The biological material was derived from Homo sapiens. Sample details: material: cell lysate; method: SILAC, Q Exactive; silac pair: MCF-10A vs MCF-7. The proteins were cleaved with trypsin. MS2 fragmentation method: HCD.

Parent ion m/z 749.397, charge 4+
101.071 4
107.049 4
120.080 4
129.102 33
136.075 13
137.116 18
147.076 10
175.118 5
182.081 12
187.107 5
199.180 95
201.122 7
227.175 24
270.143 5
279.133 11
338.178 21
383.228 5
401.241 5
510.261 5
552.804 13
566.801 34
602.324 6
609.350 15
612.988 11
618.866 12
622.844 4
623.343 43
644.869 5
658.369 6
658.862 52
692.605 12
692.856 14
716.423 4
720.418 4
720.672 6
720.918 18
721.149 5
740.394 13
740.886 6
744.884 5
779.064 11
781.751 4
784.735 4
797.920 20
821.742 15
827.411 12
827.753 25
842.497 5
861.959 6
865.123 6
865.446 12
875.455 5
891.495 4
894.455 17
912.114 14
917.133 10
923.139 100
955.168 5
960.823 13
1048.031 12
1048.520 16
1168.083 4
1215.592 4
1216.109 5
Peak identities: y1 +R (175.118), y2 +Y (338.178), y9(2+) (618.866), y13(2+) (797.920), y14(2+) +K (861.959), y15(3+) +N (612.988), y17(2+) +EE (1048.031), y20(3+) +EQK (827.411), y21(3+) +I (865.123), y23(3+) +SS (923.139), y23(4+) (692.605), y24(3+) +I (960.823), b2 +II (227.175), b4 +SS (401.241), b4-H2O (383.228), a2 (199.180), prec-NH3(4+) (744.884), int IS (201.122), immonium Q (101.071), immonium Y (136.075), y23(4+) isotope (692.856), y20(3+) isotope (827.753)
Best match: IISSIEQKEENKGGEDKLKMIREYR at M+1
P(correct): 0.90
Could also be: none
Modifications: none | Matched intensity: 47% | Cleavages seen: 11 of 24 | Observed mass: 2993.559 Da (M+1 peak) | Residues the ladder does not order: E6-K8, G13-D16, K17-E23